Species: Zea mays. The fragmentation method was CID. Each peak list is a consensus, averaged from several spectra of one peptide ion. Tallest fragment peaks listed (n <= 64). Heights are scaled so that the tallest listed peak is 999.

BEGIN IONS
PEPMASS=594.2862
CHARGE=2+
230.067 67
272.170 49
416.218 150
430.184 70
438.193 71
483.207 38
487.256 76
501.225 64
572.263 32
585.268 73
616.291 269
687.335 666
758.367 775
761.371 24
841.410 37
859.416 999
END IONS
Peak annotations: 272.170 y2 +PR, 416.218 y4 +GS, 487.256 y5 +A, 616.291 y6 +E, 687.335 y7 +A, 758.367 y8 +A, 859.416 y9 +T, 430.184 b5, 501.225 b6 +A, 572.263 b7 +A, 841.410 y9-H2O, 483.207 b6-H2O, 585.268 p-H2O²⁺
ID: GGDVTAAEAGSPR - very strong
Modifications: none
Molecular formula: C47H78N16O20
Monoisotopic mass: 1186.5578 Da
Explained intensity: 95%
Backbone bonds with an ion: 7 of 12